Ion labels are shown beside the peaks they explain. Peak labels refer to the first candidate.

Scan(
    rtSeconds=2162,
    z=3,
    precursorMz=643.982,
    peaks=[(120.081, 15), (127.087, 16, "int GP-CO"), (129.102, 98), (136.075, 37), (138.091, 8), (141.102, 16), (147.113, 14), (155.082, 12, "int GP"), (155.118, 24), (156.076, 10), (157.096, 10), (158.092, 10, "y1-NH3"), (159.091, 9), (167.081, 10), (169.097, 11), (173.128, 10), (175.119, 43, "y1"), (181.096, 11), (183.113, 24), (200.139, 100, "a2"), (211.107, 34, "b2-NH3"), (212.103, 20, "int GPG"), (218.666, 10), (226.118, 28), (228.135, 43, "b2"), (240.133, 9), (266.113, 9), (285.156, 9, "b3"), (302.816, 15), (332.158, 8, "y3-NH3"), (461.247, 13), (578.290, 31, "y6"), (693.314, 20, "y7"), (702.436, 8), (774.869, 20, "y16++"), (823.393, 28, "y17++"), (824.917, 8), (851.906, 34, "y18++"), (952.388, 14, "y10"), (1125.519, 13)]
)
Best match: NLGPGGNLVRGSDDSAASSR (very likely)
Modifications: none
Formula: C76H128N28O31
Intensity explained: 51%
Bond coverage: 7 of 19
Precursor neutral mass: 1928.924 Da

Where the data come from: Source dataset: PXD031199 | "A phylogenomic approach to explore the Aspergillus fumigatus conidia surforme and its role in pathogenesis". Experimental condition: material: conidial surface peptides (trypsin shaving); medium: potato dextrose agar. Digested with trypsin. These spectra were measured on Q Exactive HF.